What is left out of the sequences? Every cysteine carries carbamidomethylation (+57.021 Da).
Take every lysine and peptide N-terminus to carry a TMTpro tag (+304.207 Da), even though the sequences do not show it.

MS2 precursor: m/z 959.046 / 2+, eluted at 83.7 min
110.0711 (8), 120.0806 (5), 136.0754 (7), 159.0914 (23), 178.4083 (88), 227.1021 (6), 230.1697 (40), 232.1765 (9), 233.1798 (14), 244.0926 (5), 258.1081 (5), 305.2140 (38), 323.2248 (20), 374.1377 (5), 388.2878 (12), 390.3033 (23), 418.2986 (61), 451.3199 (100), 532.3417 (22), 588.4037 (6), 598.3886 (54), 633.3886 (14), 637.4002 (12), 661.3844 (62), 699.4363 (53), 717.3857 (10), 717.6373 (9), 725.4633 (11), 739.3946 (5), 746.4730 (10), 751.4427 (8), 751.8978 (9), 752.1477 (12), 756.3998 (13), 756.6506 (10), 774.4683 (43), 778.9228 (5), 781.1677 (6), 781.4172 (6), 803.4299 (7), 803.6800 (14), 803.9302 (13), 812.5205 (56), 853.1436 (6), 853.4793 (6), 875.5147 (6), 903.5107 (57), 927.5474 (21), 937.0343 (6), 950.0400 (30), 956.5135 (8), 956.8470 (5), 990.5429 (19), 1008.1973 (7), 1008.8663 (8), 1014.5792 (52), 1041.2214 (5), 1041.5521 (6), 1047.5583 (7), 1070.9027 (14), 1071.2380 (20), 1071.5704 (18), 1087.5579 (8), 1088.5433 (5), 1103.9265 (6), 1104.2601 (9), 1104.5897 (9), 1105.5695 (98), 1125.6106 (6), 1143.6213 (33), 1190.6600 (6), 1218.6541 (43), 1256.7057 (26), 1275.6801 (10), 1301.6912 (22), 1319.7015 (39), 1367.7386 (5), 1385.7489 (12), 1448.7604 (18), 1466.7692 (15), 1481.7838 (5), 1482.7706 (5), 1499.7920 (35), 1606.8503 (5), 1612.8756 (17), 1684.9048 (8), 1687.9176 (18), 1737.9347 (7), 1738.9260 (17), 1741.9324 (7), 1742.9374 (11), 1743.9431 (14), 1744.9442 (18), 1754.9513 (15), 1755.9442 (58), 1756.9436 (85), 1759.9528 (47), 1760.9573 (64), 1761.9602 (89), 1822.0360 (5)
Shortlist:
#1 LNELESDLTFK, secure, 99%
Modifications: only the fixed ones; Molecular formula: C74[13C]14H143N15[15N]4O27; Calculated monoisotopic mass: 1916.0752 Da; Share of listed intensity explained: 52%; Backbone bonds with an ion: 10 of 10; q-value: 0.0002; Protein's organism: Homo sapiens; Measured neutral mass: 1916.077 Da; Order not fixed by the main ion series: none
Peak labels: 451.3199 = y1 +K, 598.3886 = y2 +F, 699.4363 = y3 +T, 812.5205 = y4 +L, 927.5474 = y5 +D, 1014.5792 = y6 +S, 1143.6213 = y7 +E, 1256.7057 = y8 +L, 1385.7489 = y9 +E, 1499.7920 = y10 +N, 418.2986 = b1 +L, 532.3417 = b2 +N, 661.3844 = b3 +E, 774.4683 = b4 +L, 903.5107 = b5 +E, 990.5429 = b6 +S, 1105.5695 = b7 +D, 1218.6541 = b8 +L, 1319.7015 = b9 +T, 1466.7692 = b10 +F, 1125.6106 = y7-H2O, 1367.7386 = y9-H2O, 1481.7838 = y10-H2O, 1482.7706 = y10-NH3, 1087.5579 = b7-H2O, 1088.5433 = b7-NH3, 1301.6912 = b9-H2O, 1448.7604 = b10-H2O, 390.3033 = a1, 633.3886 = a3, 746.4730 = a4, 875.5147 = a5, 1190.6600 = a8, 950.0400 = precursor-H2O++, 244.0926 = int NE, 120.0806 = F immonium, 305.2140 = tag ion

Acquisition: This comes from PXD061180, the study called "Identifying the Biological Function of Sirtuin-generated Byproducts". Sample organism: Homo sapiens. Cleaved with trypsin. Mass spectrometer Orbitrap Fusion Lumos, fragmentation HCD.